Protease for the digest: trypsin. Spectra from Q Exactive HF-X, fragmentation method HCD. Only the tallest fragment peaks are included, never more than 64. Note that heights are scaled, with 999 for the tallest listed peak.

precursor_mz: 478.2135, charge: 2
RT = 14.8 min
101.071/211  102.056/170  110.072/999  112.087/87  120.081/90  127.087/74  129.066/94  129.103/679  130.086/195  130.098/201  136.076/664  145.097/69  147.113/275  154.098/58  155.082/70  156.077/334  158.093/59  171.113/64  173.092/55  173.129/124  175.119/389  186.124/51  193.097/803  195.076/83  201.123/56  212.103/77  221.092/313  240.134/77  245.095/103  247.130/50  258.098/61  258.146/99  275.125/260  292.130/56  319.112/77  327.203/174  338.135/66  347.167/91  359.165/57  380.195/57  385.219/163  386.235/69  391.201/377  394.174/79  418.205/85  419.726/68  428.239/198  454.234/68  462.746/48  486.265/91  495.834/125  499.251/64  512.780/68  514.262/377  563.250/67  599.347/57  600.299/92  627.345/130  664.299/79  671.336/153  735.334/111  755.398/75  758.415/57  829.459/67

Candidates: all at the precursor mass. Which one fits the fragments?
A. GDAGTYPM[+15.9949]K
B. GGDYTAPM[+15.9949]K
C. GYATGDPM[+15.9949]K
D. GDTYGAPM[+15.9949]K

(C)
Count the b and y ions that match: 2 for A, 2 for B, 7 for C and 2 for D.

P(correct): 98%
Ions assigned: {"129.10": "y1-H2O", "130.09": "y1-NH3", "136.08": "imm Y", "147.11": "y1", "193.10": "a2", "221.09": "b2", "292.13": "b3", "327.20": "y3-CH4SO", "359.17": "y7-H2O(2+)", "391.20": "y3", "499.25": "y5-CH4SO", "563.25": "y5", "600.30": "y6-CH4SO", "664.30": "y6", "671.34": "y7-CH4SO", "735.33": "y7"}